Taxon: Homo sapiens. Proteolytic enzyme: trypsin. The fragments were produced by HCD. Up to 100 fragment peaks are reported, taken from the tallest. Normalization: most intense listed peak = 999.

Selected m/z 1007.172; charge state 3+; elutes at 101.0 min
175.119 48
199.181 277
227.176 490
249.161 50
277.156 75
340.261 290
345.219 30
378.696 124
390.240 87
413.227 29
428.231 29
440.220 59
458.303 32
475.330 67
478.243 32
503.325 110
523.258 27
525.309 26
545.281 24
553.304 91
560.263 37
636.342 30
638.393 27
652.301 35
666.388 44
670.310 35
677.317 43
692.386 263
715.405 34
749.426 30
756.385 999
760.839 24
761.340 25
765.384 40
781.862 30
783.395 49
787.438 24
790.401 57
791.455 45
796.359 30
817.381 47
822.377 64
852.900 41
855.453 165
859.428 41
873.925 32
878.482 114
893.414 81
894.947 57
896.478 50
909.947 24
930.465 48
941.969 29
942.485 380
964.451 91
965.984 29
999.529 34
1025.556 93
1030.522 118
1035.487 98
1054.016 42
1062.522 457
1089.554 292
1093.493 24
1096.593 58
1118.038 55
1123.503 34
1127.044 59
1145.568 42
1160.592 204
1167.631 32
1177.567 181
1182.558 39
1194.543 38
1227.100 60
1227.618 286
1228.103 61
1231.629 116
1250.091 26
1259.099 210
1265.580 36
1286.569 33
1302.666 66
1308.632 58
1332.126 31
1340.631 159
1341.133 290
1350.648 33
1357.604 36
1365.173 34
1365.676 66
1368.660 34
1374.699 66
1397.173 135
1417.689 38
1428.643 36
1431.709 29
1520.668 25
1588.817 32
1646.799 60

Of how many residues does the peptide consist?
Residue count: 27.

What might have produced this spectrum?
1) IILYYTEPGSHVSQEAAAFSVPVM[+15.9949]THR (confidence 99%)

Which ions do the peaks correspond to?
y1	175.119
y3	413.227
y4	560.263
y6	756.385
y6(2+)	378.696
y7	855.453
y7(2+)	428.231
y8	942.485
y9	1089.554
y9(2+)	545.281
y10	1160.592
y11	1231.629
y12	1302.666
y13	1431.709
y15	1646.799
y17(2+)	941.969
y20(2+)	1062.522
y21(2+)	1127.044
y22(2+)	1177.567
y23(2+)	1259.099
y24(2+)	1340.631
y25(2+)	1397.173
b2	227.176
b3	340.261
b4	503.325
b5	666.388
b7	896.478
b14	1588.817
b15(2+)	859.428
b16(2+)	894.947
b17(2+)	930.465
b18(2+)	965.984
y6-64	692.386
y7-64	791.455
y8-64	878.482
y9-64	1025.556
y10-64	1096.593
y11-64	1167.631
y20-17(2+)	1054.016
y21-18(2+)	1118.038
y22-64(2+)	1145.568
y23-64(2+)	1227.100
y23-18(2+)	1250.091
y24-64(2+)	1308.632
y24-17(2+)	1332.126
y25-64(2+)	1365.173
b6-18	749.426
b19-18(2+)	1030.522
a2	199.181
a4	475.330
a5	638.393
internal LY-28	249.161
internal LY	277.156
internal ILY	390.240
internal LYY	440.220
internal PGSHV	478.243
internal ILYY	553.304
y24(2+) M+1	1341.133
y25-64(2+) M+1	1365.676

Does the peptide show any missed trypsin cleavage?
No, none.

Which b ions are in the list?
b2, b3, b4, b5, b7, b14, b15, b16, b17 and b18.

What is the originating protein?
Collagen alpha-1(XV) chain (COL15A1, P39059), residues 134 to 160.

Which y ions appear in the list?
y1, y3, y4, y6, y7, y8, y9, y10, y11, y12, y13, y15, y17, y20, y21, y22, y23, y24 and y25.